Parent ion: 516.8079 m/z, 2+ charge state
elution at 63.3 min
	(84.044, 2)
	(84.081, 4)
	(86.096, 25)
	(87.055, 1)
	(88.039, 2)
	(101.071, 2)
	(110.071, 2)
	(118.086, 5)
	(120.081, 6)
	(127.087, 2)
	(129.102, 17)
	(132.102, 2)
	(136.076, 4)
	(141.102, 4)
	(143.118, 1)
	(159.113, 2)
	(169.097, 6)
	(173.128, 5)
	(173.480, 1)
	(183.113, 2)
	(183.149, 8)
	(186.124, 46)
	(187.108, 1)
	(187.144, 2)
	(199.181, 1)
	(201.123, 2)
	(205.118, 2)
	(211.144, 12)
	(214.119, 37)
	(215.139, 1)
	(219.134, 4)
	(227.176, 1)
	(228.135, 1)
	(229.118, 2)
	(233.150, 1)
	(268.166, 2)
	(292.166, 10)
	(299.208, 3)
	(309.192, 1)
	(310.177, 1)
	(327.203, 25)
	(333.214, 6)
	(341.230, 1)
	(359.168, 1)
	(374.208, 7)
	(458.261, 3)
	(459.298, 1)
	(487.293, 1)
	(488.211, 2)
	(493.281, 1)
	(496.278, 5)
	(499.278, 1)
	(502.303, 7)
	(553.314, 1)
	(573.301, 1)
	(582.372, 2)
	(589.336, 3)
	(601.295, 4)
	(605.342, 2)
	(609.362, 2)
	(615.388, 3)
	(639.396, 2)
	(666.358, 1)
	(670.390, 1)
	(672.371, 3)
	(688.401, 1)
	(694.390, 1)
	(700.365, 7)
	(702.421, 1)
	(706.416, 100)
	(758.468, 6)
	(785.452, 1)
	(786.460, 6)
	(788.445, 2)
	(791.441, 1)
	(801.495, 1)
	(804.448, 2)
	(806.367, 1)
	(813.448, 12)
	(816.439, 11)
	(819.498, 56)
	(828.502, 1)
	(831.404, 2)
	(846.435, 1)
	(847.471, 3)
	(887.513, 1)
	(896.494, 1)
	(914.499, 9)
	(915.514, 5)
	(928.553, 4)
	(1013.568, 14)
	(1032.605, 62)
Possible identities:
1) NVLPLYKSV: 99%
Modifications: none
Formula: C49H81N11O13
Calculated mass: 1031.6015 Da
Explained intensity: 69%
Bonds covered: 7 of 8
Protein's organism: Homo sapiens
Neutral mass: 1031.601 Da
Peaks accounted for: 118.086 is y1, 205.118 is y2, 333.214 is y3, 496.278 is y4, 609.362 is y5, 706.416 is y6, 819.498 is y7, 214.119 is b2, 327.203 is b3, 828.502 is b7, 187.108 is y2-H2O, 688.401 is y6-H2O, 801.495 is y7-H2O, 309.192 is b3-H2O, 310.177 is b3-NH3, 87.055 is a1, 186.124 is a2, 299.208 is a3, 1032.605 is precursor, 183.149 is internal LP-CO, 211.144 is internal LP, 292.166 is internal YK, 374.208 is internal PLY, 487.293 is internal LPLY, 502.303 is internal PLYK, 589.336 is internal PLYKS, 84.081 is imm(K-NH3), 86.096 is imm(L/I), 136.076 is imm(Y)

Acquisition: The sample originates from Homo sapiens. Sample conditions: run type: fraction series; strain: SK-N-MC expressing HLA-A*02:01; material: cells; health: Ewing sarcoma; treatment: untreated; extract: HLA class I peptides (bb7.2 immunoprecipitation); fraction: 2. Note that the peptides were measured with no protease digestion. Data were collected on Orbitrap Fusion.